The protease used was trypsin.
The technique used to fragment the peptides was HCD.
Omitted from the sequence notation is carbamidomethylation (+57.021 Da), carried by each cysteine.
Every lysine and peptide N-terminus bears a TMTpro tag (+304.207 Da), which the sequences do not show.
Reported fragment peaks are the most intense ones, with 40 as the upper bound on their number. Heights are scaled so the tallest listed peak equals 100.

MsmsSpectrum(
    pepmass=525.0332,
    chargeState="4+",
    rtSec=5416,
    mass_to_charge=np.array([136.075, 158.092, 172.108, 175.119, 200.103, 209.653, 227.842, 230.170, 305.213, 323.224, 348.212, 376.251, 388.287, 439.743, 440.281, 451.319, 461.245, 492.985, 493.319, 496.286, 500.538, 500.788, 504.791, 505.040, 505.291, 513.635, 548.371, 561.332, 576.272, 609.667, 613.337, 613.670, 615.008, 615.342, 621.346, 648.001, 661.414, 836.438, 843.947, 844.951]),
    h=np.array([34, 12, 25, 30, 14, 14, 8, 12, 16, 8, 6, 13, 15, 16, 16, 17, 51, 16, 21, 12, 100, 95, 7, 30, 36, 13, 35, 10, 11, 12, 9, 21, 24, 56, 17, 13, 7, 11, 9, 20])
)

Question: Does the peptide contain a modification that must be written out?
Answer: Yes; phosphorylation on S5.

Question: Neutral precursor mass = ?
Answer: Neutral mass = 4 × (m/z − 1.00728) = 2096.104 Da.

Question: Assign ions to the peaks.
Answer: 175.119 y1, 461.245 y4, 576.272 y5, 504.791 y6(2+), 561.332 y7(2+), 376.251 b1, 348.212 b3(2+), 158.092 y1-17, 439.743 b5-98(2+), 496.286 b6-98(2+), 500.538 precursor-98(4+), 661.414 internal IKD, 136.075 Imm-Y, 305.213 whole tag, 500.788 precursor-98(4+) isotope

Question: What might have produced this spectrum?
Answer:
#1 AYRNS[+79.9663]IKDAQSR, 99%

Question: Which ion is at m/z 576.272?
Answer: m/z 576.272, ion y5, the last 5 residues (DAQSR), charge 1+.